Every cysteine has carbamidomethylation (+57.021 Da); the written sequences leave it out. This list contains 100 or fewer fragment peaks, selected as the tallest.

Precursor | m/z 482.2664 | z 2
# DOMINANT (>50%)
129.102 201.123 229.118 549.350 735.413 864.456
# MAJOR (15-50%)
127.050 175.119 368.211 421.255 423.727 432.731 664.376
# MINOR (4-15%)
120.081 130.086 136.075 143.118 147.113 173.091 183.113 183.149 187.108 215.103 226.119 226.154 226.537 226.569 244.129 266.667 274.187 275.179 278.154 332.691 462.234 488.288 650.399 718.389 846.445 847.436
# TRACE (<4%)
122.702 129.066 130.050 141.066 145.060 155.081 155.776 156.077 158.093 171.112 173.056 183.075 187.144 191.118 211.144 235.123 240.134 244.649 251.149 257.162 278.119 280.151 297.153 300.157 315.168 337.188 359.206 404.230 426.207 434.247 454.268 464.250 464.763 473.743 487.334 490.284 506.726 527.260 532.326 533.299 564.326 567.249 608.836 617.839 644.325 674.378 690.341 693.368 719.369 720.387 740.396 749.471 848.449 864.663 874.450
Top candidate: VEADKFVR - 0.99
Modifications: none | Elemental formula: C43H70N12O13 | Calculated mass: 962.5185 Da | Precursor error: -0.3 ppm | Share of listed intensity explained: 68% | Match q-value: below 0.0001 | Protein: Lactate dehydrogenase-like oxidoreductase (Ferpe_0663, H9UB98) | Residues: 123-130 | Species: Fervidobacterium pennivorans | Precursor neutral mass: 962.518 Da | Specificity: one end was not made by the enzyme | Residues the ladder does not order: none
Identified fragments: immonium F 120.08, y1-NH3 158.09, y1 175.12, a2 201.12, b2 229.12, DK internal 244.13, y2-NH3 257.16, y4-NH3²⁺ 266.67, y2 274.19, y4²⁺ 275.18, b3 300.16, ADK internal 315.17, y5²⁺ 332.69, y6-H2O²⁺ 359.21, y6²⁺ 368.21, y3-NH3 404.23, y3 421.26, y7-H2O²⁺ 423.73, y7²⁺ 432.73, ADKF internal 462.23, y4-NH3 532.33, y4 549.35, y5 664.38, b6 690.34, y6-NH3 718.39, y6 735.41, y7-H2O 846.45, y7-NH3 847.44, y7 864.46

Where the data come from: Species sampled: Fervidobacterium pennivorans DSM 9078. The sample: strain: DSM 9078; genome: CP003260. Digested with trypsin. What were the spectra measured on? Orbitrap Exploris 480.